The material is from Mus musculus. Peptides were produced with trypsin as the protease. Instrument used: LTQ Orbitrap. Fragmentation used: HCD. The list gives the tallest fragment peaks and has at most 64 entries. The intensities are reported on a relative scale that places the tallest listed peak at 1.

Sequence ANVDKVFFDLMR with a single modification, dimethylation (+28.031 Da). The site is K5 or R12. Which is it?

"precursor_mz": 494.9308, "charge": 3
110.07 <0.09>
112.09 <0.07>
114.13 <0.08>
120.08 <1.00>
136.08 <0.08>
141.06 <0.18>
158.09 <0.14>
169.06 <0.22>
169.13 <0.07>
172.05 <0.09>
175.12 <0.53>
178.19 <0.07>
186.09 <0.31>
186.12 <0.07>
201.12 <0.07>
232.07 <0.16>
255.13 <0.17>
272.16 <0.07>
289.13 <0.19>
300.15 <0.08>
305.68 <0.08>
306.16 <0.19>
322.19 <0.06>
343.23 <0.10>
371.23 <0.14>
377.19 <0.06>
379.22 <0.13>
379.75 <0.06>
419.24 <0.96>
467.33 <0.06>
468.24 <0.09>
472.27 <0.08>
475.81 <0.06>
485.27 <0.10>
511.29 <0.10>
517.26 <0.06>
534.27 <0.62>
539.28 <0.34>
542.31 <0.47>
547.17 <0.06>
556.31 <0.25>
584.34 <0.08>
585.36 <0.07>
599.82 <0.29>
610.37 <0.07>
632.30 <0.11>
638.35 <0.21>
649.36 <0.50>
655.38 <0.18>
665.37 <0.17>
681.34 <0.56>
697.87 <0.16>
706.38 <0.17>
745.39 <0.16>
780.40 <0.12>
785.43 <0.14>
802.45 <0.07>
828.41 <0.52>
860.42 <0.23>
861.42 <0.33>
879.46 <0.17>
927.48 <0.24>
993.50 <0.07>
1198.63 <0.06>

Judged by y3 at 419.24, y4 at 534.27 and y5 at 681.34, the fit is to K5 and not to R12. Modification site K5, peptide ANVDK[Dimethyl]VFFDLMR.

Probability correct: 0.90
Ion assignments: {"175.12": "y1", "306.16": "y2", "419.24": "y3", "534.27": "y4", "681.34": "y5", "828.41": "y6", "927.48": "y7", "542.31": "y8 2+", "1198.63": "y9", "599.82": "y9 2+", "649.36": "y10 2+", "706.38": "y11 2+", "186.09": "b2", "556.31": "b5", "655.38": "b6", "802.45": "b7", "289.13": "y2-NH3", "697.87": "y11-NH3 2+", "169.06": "b2-NH3", "539.28": "b5-NH3", "638.35": "b6-NH3", "785.43": "b7-NH3", "158.09": "a2", "272.16": "DK[Dimethyl] internal", "371.23": "VDK[Dimethyl] internal", "485.27": "NVDK[Dimethyl] internal", "112.09": "Imm-R-NH3", "120.08": "Imm-F"}